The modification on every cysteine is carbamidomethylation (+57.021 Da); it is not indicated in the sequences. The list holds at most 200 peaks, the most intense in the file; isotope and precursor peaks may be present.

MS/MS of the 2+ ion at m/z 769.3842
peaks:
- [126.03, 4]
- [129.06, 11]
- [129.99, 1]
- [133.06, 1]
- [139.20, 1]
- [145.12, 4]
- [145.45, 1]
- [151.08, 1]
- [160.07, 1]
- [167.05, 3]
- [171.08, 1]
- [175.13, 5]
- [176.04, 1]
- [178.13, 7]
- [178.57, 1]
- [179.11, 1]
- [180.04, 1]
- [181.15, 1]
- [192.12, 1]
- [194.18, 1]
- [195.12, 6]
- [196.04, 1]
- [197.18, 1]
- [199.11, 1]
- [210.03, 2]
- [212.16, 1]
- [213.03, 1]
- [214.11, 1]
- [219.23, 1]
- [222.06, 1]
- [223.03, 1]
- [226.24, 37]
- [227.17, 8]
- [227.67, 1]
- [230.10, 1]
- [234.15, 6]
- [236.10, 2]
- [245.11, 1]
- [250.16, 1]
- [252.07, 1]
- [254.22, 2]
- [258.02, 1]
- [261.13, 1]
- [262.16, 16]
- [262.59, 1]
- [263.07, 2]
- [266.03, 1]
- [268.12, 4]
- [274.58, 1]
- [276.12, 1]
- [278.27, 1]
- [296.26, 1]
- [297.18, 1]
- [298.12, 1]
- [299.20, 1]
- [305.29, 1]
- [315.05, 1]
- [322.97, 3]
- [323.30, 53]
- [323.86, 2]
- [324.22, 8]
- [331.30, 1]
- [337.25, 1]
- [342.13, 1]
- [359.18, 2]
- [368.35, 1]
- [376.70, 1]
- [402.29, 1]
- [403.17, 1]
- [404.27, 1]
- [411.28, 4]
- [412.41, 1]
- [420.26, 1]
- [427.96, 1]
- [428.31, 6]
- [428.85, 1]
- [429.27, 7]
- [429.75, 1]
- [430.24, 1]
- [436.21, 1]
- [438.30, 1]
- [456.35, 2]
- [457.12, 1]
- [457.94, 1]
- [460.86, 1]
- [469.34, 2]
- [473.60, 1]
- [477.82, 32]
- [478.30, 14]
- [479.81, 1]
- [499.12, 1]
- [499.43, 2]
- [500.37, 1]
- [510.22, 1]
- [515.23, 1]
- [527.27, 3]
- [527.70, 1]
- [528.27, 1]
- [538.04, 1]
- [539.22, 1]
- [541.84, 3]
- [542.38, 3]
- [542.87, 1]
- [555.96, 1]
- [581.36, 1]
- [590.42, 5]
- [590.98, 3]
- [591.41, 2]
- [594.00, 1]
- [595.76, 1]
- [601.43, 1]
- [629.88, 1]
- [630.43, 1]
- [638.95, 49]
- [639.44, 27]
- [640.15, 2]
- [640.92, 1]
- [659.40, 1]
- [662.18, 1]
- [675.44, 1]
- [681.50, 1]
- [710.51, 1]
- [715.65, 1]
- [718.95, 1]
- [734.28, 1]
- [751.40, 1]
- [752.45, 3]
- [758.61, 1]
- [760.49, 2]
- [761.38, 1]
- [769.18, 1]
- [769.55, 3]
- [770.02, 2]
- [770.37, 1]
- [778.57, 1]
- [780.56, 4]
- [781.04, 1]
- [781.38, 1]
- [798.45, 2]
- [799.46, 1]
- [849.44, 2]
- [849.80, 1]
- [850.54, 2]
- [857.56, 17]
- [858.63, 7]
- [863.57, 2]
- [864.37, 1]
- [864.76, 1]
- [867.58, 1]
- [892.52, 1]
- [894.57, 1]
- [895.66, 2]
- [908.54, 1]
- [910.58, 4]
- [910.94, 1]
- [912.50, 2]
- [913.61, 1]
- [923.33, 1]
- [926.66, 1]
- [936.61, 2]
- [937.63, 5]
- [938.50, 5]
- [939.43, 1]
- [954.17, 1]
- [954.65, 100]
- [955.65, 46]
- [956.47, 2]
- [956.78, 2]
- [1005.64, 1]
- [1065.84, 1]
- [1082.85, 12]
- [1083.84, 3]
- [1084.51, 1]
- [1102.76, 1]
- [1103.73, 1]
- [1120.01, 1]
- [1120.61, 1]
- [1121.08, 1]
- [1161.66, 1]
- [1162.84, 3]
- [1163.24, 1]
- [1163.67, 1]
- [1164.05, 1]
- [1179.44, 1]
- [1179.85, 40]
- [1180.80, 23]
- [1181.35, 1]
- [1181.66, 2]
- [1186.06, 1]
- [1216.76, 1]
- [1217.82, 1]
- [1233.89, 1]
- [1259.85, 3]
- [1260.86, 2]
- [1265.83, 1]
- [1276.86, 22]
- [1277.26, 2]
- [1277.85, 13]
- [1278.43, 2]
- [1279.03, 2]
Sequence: TCPPKPPTCAPGVR 0.99
Modifications: only the fixed ones
Formula: C65H108N20O19S2
Monoisotopic mass: 1536.7541 Da
Cleavages seen: 6 of 13
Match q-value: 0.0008
Neutral mass: 1536.754 Da
Termini: one end was not made by the enzyme
Fragment assignments: y1 +R 175.13, y8 857.56, y8^2 429.27, y9 +P 954.65, y9^2 477.82, y10 +K 1082.85, y11 +P 1179.85, y11^2 590.42, y12 +P 1276.86, y12^2 638.95, b2 +TC 262.16, b4 +PP 456.35, y4-NH3 411.28, y9-NH3 937.63, y11-NH3 1162.84, y12-NH3 1259.85, a2 234.15, y4-NH3+i 412.41, y8+i 858.63, y9+i 955.65, y10+i 1083.84, y11+i 1180.80, y12-NH3+i 1260.86

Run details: Digestion was done with trypsin. For these spectra the fragmentation method was HCD. Low-resolution MS/MS; allow 0.5 m/z on fragment masses.